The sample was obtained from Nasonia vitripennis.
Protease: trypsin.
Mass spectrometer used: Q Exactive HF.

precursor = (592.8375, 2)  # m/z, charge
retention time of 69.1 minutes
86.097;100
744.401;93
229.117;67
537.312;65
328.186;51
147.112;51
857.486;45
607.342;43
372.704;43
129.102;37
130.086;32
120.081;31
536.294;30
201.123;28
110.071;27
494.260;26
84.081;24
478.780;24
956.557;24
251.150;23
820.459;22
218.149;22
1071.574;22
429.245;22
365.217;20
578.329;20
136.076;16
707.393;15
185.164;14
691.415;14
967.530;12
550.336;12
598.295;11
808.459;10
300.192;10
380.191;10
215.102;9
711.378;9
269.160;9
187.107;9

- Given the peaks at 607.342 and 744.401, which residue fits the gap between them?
  A gap of 137.059 fits histidine (H), residue mass 137.059.

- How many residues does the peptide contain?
  Residue count: 10.

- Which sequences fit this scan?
  IDVLHLEFAK, 0.99

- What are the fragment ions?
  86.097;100 immonium L/I
744.401;93 y6
229.117;67 b2
537.312;65 unknown
328.186;51 b3
147.112;51 y1
857.486;45 y7
607.342;43 y5
372.704;43 y6 2+
129.102;37 y1-H2O
130.086;32 y1-NH3
120.081;31 immonium F
536.294;30 y9 2+
201.123;28 a2
110.071;27 immonium H
494.260;26 y4
84.081;24 immonium K-NH3
478.780;24 y8 2+
956.557;24 y8
251.150;23 LH internal
820.459;22 b7
218.149;22 y2
1071.574;22 y9
429.245;22 y7 2+
365.217;20 y3
578.329;20 b5
136.076;16 unknown
707.393;15 unknown
185.164;14 unknown
691.415;14 b6
967.530;12 b8
550.336;12 a5
598.295;11 unknown
808.459;10 unknown
300.192;10 a3
380.191;10 HLE internal
215.102;9 DV internal
711.378;9 unknown
269.160;9 unknown
187.107;9 DV-CO internal

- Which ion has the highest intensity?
  mz=86.097; ion=immonium L/I; description=the immonium ion of leucine or isoleucine

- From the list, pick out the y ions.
  y1, y2, y3, y4, y5, y6, y7, y8 and y9.

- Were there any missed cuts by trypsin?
  Missed sites: 0.

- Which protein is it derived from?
  Alpha-actinin, sarcomeric (A0A7M7QDL0), residues 536 to 545; the same sequence is also encoded elsewhere (other genes: 2).